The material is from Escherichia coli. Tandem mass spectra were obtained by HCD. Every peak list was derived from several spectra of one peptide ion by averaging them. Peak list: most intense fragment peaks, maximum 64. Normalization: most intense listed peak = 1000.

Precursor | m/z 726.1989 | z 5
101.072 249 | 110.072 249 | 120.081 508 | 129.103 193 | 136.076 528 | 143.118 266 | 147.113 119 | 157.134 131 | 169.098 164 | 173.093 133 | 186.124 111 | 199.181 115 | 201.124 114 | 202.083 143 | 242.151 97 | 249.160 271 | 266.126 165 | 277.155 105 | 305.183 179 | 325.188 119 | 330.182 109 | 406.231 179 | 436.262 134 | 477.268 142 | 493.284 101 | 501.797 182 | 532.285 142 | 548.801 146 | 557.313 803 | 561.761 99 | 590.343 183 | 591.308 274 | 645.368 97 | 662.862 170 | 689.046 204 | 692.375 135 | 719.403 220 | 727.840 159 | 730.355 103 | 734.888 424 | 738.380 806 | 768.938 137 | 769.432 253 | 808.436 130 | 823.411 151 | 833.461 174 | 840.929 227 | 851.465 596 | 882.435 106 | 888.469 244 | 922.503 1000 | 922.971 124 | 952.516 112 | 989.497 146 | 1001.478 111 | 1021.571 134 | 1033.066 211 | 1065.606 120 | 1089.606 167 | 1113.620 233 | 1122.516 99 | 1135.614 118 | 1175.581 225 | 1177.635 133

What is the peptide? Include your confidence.
HQKPVPALNQPGGIVEKEAAIQVSNVAIFNATTGK (prob. 0.99)

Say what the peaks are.
147.113: y1 +K
305.183: y3 +TG
406.231: y4 +T
477.268: y5 +A
591.308: y6 +N
738.380: y7 +F
851.465: y8 +I
922.503: y9 +A
1021.571: y10 +V
1135.614: y11 +N
266.126: b2 +HQ
590.343: b5 +KPV
436.262: b8 2+ +PAL
493.284: b9 2+ +N
1113.620: b10 +Q
557.313: b10 2+
662.862: b13 2+ +PGG
719.403: b14 2+ +I
768.938: b15 2+ +V
833.461: b16 2+ +E
1033.066: b20 2+
689.046: b20 3+
1089.606: b21 2+ +I
769.432: b22 3+ +Q
129.103: y1-H2O
186.124: y2-H2O
548.801: b10-NH3 2+
169.098: internal PA
173.093: internal AT
202.083: internal SN
242.151: internal IQ
325.188: internal PGGI
101.072: immonium Q
110.072: immonium H
120.081: immonium F

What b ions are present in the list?
b2, b5, b8, b9, b10, b13, b14, b15, b16, b20, b21 and b22.